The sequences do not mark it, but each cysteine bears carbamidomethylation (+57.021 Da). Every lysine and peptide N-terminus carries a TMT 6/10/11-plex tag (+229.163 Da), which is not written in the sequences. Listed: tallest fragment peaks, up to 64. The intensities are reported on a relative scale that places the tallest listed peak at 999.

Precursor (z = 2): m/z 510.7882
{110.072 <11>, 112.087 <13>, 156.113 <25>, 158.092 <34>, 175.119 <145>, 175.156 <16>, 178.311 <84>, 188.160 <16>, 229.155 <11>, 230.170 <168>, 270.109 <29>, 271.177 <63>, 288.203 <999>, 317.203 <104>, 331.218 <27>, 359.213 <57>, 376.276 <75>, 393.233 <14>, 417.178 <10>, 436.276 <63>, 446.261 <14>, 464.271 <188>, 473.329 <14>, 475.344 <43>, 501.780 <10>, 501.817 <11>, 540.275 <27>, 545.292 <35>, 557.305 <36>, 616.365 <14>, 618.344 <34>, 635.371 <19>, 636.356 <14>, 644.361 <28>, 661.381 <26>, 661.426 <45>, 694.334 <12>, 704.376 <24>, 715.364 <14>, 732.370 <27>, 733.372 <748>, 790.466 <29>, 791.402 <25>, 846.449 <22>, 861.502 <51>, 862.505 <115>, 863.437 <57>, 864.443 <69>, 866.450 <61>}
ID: SFPGDLR
ID confidence: 0.90
Monoisotopic mass: 1019.5603 Da
Mass error: +1.5 ppm
Intensity explained: 73%
Cleavages seen: 5 of 6
Residues the ladder does not order: P3-G4
Ion assignments: {"175.119": "y1", "288.203": "y2", "557.305": "y5", "704.376": "y6", "317.203": "b1", "464.271": "b2", "618.344": "b4", "733.372": "b5", "846.449": "b6", "158.092": "y1-NH3", "271.177": "y2-NH3", "540.275": "y5-NH3", "446.261": "b2-H2O", "715.364": "b5-H2O", "436.276": "a2", "501.780": "precursor-H2O++", "270.109": "int. PGD", "417.178": "int. FPGD", "112.087": "immonium R-NH3", "230.170": "intact tag"}

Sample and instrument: The sample material stems from Arabidopsis thaliana. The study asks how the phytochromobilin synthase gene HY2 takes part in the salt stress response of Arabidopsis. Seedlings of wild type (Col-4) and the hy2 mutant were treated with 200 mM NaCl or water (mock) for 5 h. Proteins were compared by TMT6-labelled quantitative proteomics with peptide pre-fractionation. Experimental condition: strain: Col-4; material: seedlings; genotype: wild type; medium: half-strength Murashige and Skoog, 1% sucrose, agar; fraction: 5. The protease here was trypsin. Fragmentation: HCD; instrument: Orbitrap Fusion Lumos.